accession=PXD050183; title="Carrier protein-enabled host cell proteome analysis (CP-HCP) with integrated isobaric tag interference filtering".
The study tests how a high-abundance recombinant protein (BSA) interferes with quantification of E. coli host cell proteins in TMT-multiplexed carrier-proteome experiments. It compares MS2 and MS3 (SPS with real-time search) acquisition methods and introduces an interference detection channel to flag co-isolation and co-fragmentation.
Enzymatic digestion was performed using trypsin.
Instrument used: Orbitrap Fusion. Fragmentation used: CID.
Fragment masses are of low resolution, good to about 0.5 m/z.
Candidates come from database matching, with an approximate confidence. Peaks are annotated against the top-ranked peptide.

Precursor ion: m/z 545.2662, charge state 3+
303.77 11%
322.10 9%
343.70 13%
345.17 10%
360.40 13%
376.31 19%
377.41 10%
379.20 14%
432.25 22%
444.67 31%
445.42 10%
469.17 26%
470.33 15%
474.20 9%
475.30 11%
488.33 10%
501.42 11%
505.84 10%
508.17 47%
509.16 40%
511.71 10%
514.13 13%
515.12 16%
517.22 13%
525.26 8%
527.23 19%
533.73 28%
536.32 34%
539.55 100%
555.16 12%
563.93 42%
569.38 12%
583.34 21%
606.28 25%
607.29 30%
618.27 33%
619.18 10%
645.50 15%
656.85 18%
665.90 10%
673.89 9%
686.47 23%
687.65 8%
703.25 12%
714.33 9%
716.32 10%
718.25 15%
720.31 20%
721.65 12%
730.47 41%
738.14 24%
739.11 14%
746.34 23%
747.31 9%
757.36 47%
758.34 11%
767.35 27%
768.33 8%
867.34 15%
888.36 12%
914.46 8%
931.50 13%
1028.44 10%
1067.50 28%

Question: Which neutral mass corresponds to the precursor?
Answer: Multiplying (m/z − 1.00728) by 3 gives a neutral mass of 1632.777 Da.

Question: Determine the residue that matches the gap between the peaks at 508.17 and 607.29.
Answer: For a gap of 99.12, the match is valine (V), with residue mass 99.07.

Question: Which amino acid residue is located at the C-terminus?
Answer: Residue: arginine (R).

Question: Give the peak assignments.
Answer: {"303.77": "y4²⁺", "322.10": "y2", "469.17": "y3", "508.17": "b2", "514.13": "y7²⁺", "539.55": "prec-H2O³⁺", "563.93": "y8²⁺", "583.34": "b7²⁺", "606.28": "y4", "607.29": "b3", "656.85": "b8²⁺", "720.31": "y5", "730.47": "b9²⁺", "767.35": "b4", "768.33": "b4 M+1", "867.34": "y6", "914.46": "b5", "1028.44": "b6"}

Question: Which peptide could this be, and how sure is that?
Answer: (+229.16)-YDVC(+57.02)FNHFFR [high, 99%]

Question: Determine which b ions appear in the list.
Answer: b2, b3, b4, b5, b6, b7, b8 and b9.

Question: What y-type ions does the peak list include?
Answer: y2, y3, y4, y5, y6, y7 and y8.

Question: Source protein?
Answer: Pyruvate dehydrogenase E1 component (aceE, P0AFG9), residues 118 to 127.

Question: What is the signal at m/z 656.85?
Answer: The peak at m/z 656.85 belongs to b8²⁺, i.e. the first 8 residues (YDVCFNHF), charge 2+.